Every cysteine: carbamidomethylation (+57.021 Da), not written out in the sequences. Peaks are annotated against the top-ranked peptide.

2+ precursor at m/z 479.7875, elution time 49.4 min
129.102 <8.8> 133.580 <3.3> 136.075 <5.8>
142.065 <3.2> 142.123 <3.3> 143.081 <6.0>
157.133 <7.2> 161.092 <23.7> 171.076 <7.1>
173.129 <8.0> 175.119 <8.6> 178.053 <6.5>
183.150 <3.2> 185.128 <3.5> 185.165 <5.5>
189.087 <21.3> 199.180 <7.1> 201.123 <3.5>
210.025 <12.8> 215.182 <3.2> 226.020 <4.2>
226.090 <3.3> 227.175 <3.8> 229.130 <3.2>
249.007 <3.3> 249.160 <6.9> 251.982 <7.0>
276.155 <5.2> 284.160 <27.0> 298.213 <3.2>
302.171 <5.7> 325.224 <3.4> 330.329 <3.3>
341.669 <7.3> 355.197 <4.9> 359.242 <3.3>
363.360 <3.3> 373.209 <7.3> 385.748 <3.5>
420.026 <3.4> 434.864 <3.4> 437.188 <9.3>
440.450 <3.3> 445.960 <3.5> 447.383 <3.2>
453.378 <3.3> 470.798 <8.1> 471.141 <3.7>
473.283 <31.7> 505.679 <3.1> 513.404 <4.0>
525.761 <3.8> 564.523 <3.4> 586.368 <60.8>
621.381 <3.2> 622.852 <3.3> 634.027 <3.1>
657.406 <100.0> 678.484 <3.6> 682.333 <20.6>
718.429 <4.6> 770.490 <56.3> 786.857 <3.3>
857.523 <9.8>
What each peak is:
175.119  y1+ +R
359.242  y3+ +IA
473.283  y4+ +N
586.368  y5+ +L
657.406  y6+ +A
770.490  y7+ +L
385.748  y7++
857.523  y8+ +S
189.087  b2+ +TS
302.171  b3+ +L
373.209  b4+ +A
229.130  y2-NH3+
171.076  b2-H2O+
284.160  b3-H2O+
355.197  b4-H2O+
161.092  a2+
157.133  int(LA-CO)
173.129  int(SL-CO)
185.128  int(LA)
201.123  int(SL)
298.213  int(LAL)
Top candidate: TSLALNIAR (almost certain)
Mods: none
Calculated mass: 957.5607 Da
Mass error: -0.3 ppm
Share of listed intensity explained: 65%
Bonds covered: 7 of 8
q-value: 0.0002
Taxon: Dehalococcoides mccartyi

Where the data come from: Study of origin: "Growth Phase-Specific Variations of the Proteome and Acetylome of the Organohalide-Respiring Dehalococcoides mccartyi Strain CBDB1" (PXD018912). Material from Dehalococcoides mccartyi CBDB1 was analysed. Urea lysis with freeze/thaw and sonication, DTT/IAA, trypsin digestion, C18 desalting; acetyl-lysine peptides enriched with PTMScan antibody beads; nanoLC C18 100 min gradient, Orbitrap Fusion or Q Exactive HF, HCD data-dependent acquisition. The sample: strain: CBDB1; material: cells; medium: carbonate-buffered synthetic medium with acetate, hydrogen and 1,2,3-trichlorobenzene. Proteins were subjected to digestion with trypsin.